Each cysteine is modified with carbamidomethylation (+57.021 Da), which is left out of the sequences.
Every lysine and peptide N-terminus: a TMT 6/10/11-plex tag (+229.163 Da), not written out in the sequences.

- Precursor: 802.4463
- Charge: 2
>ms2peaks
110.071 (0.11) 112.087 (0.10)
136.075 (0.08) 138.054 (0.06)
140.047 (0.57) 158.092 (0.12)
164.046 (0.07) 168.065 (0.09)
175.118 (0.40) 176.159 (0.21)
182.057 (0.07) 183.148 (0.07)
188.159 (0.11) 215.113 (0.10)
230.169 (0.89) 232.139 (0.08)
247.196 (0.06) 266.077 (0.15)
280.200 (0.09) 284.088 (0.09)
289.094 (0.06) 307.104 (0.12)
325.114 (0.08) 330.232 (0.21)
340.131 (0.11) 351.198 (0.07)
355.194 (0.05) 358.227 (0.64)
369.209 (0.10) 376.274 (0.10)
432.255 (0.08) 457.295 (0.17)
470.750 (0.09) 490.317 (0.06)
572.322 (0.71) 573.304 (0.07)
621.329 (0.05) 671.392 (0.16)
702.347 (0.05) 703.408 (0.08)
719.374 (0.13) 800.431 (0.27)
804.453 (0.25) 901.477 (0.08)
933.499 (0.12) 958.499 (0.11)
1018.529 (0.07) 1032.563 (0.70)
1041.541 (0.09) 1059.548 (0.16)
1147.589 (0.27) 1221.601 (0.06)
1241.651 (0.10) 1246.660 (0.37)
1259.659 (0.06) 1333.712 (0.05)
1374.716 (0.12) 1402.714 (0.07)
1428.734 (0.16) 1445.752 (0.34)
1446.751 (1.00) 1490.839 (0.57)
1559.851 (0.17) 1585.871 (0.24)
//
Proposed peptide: QVDVETGTLSIGR, 99%
Mass error: +0.0 ppm | Explained intensity: 52% | Cleavages seen: 12 of 12 | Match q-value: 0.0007 | Source protein: Cytosolic purine 5'-nucleotidase (NEMVEDRAFT_v1g179376, A7RLG5) | Order not fixed by the main ion series: none
Peaks accounted for: 175.118 (y1 +R), 232.139 (y2 +G), 432.255 (y4 +SI), 703.408 (y7 +GTL), 804.453 (y8 +T), 933.499 (y9 +E), 1032.563 (y10 +V), 1147.589 (y11 +D), 1246.660 (y12 +V), 358.227 (b1 +Q), 457.295 (b2 +V), 572.322 (b3 +D), 671.392 (b4 +V), 800.431 (b5 +E), 901.477 (b6 +T), 958.499 (b7 +G), 1059.548 (b8 +T), 1259.659 (b10 +LS), 158.092 (y1-NH3), 215.113 (y2-NH3), 1041.541 (b8-H2O), 1241.651 (b10-H2O), 330.232 (a1), 112.087 (R-NH3 immonium), 230.169 (intact tag)

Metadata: The sample was taken from Nematostella vectensis. Sample conditions: material: decellularized mesoglea (extracellular matrix). Digestion protease: trypsin. The spectra were recorded on Q Exactive.